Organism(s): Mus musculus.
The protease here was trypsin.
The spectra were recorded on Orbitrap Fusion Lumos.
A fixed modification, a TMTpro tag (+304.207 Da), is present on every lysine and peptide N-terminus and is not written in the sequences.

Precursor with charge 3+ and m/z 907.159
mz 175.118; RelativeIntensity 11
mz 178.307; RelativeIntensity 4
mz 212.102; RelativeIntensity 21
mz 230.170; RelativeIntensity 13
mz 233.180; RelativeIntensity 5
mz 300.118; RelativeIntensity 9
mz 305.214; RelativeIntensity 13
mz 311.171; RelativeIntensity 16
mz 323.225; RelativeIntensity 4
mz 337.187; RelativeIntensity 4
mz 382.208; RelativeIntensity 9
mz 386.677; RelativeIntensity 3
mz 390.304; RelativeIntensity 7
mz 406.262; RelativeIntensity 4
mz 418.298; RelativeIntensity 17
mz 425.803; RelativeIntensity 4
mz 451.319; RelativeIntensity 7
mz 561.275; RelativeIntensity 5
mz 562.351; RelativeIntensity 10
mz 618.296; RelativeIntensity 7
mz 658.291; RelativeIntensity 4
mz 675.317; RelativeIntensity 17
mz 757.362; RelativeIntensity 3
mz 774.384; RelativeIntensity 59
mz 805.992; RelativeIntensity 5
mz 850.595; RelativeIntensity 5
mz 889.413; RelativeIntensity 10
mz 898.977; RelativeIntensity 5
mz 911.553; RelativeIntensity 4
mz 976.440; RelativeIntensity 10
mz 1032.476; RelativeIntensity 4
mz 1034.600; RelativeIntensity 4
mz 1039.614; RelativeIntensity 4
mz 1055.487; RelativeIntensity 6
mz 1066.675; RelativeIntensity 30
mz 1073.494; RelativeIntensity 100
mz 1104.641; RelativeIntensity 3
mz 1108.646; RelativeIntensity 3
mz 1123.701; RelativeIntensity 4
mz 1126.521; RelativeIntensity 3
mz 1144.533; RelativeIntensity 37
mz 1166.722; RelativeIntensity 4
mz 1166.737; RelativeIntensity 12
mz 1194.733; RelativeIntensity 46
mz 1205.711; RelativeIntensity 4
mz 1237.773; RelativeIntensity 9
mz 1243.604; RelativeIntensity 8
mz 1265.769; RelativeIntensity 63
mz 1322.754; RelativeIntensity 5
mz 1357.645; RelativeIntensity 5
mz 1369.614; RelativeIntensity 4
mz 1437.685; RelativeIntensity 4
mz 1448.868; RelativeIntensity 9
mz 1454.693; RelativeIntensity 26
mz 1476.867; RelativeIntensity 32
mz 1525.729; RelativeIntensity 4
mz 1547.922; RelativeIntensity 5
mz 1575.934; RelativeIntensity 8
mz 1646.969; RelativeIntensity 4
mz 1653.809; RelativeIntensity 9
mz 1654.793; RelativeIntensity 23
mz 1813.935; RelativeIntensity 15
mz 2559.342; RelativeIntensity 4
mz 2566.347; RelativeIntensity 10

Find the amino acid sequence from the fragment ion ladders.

The precursor's neutral mass is 2718.455 Da, given m/z 907.159 and charge 3+.

From a start of water plus a proton (19.018), the y ions read from the C-terminal end:
y1 175.118: +156.100 = R
y? 561.275: +386.157 = a gap, left open
y? 618.296: +57.021 = G
y? 675.317: +57.021 = G
y? 774.384: +99.067 = V
y? 889.413: +115.029 = D
y? 976.440: +87.027 = S
y? 1073.494: +97.054 = P
y? 1144.533: +71.039 = A
y? 1243.604: +99.071 = V
y? 1357.645: +114.041 = N
y? 1454.693: +97.048 = P
y? 1525.729: +71.036 = A
From: last y ion; to: whole peptide (MH+); difference: 1193.73 = a gap, left open

b ladder (N-terminus first), start = proton (1.007):
b1 418.298: +417.291 = L/I with the terminal +304.21
b2 850.595: +432.297 = K(+304.21)
b4 1066.675: +216.080 = a gap (could be C + L/I, or D + T, or E + S, in either order)
b5 1123.701: +57.026 = G
b6 1194.733: +71.032 = A
b7 1265.769: +71.036 = A
b9 1476.867: +211.098 = a gap (could be N + P, in either order)
b10 1575.934: +99.067 = V
b11 1646.969: +71.035 = A

Combined: LK{216.080}GAAPNVAPSDVGG{386.157}R. These steps give only the mass of each gap. Any L could be I.

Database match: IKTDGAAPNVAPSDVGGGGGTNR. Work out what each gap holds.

The gap of 216.080 is TD, calculated 216.075.
The gap of 386.157 is GGGTN, calculated 386.155.
Peptide mass: 2718.455 Da (calculated).

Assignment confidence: 99%
Peak identities:
y1: 175.118
internal PN: 212.102
internal PSD: 300.118
intact tag: 305.214
internal PNV: 311.171
internal APNV: 382.208
a1: 390.304
b1: 418.298
b2^2: 425.803
y6: 561.275
b5^2: 562.351
y7: 618.296
y8-NH3: 658.291
y8: 675.317
y9-NH3: 757.362
y9: 774.384
b2: 850.595
y10: 889.413
y11: 976.440
y12-H2O: 1055.487
b4: 1066.675
y12: 1073.494
b5: 1123.701
y13-H2O: 1126.521
y13: 1144.533
a6: 1166.737
b6: 1194.733
a7: 1237.773
y14: 1243.604
b7: 1265.769
y15: 1357.645
y16-NH3: 1437.685
a9: 1448.868
y16: 1454.693
b9: 1476.867
y17: 1525.729
b10: 1575.934
b11: 1646.969